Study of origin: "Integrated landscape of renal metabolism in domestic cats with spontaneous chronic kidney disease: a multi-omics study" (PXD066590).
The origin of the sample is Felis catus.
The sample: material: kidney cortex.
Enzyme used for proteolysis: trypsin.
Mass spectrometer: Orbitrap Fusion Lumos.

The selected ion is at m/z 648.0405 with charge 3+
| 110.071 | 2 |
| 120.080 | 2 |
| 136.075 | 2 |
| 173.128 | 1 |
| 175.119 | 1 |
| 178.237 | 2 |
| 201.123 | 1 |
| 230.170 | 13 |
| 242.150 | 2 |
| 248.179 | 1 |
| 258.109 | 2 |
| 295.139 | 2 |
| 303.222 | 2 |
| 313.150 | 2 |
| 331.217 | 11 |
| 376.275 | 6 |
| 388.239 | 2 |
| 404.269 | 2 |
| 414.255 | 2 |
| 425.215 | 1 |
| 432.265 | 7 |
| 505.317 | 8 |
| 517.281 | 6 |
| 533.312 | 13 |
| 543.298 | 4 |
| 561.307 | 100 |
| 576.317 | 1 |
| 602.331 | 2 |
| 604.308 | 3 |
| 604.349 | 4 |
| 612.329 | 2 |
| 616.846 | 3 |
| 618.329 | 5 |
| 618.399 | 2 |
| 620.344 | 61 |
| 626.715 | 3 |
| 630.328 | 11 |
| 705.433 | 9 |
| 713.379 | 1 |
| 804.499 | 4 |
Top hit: IQEQLTPSQIVSLEK[TMT6plex]
Estimated confidence: 90%
Alternative assignments: none
Error: +0.6 ppm; Taxon: Felis catus; Neutral mass: 1941.100 Da
What each peak is:
| 110.071 | 2 | = ?
| 120.080 | 2 | = ?
| 136.075 | 2 | = ?
| 173.128 | 1 | = ?
| 175.119 | 1 | = ?
| 178.237 | 2 | = ?
| 201.123 | 1 | = ?
| 230.170 | 13 | = intact tag
| 242.150 | 2 | = b2
| 248.179 | 1 | = ?
| 258.109 | 2 | = ?
| 295.139 | 2 | = ?
| 303.222 | 2 | = ?
| 313.150 | 2 | = ?
| 331.217 | 11 | = ?
| 376.275 | 6 | = y1
| 388.239 | 2 | = ?
| 404.269 | 2 | = ?
| 414.255 | 2 | = ?
| 425.215 | 1 | = ?
| 432.265 | 7 | = ?
| 505.317 | 8 | = y2
| 517.281 | 6 | = ?
| 533.312 | 13 | = ?
| 543.298 | 4 | = ?
| 561.307 | 100 | = ?
| 576.317 | 1 | = ?
| 602.331 | 2 | = ?
| 604.308 | 3 | = ?
| 604.349 | 4 | = ?
| 612.329 | 2 | = b5
| 616.846 | 3 | = ?
| 618.329 | 5 | = ?
| 618.399 | 2 | = y3
| 620.344 | 61 | = ?
| 626.715 | 3 | = ?
| 630.328 | 11 | = ?
| 705.433 | 9 | = y4
| 713.379 | 1 | = b6
| 804.499 | 4 | = y5